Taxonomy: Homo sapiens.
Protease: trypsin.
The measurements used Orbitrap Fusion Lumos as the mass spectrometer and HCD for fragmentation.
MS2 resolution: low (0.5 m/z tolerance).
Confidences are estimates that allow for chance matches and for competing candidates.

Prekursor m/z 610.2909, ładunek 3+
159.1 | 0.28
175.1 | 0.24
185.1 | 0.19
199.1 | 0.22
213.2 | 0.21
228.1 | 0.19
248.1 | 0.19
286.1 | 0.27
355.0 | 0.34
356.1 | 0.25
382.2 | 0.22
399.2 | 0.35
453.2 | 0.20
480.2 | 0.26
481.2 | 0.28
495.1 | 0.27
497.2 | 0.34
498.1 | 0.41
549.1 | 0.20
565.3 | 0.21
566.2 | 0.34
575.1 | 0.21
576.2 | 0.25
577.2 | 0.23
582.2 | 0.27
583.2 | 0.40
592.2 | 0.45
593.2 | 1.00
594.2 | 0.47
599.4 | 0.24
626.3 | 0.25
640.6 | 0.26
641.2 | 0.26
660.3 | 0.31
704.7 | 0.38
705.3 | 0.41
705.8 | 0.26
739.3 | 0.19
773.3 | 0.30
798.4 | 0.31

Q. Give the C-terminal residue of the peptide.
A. Lysine, written K.

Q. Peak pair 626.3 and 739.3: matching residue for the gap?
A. It works out to 113.0, which fits leucine or isoleucine (L/I) (residue mass 113.1).

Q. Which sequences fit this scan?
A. VLEHM[+15.9949]LPDDSQYHTK (prob. 0.98)

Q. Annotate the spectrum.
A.
* 248.1 = y2 +TK
* 382.2 = y6++
* 497.2 = y8++ +DD
* 213.2 = b2 +VL
* 626.3 = b5 +EHM[+15.9949]
* 739.3 = b6 +L
* 641.2 = b11++
* 185.1 = a2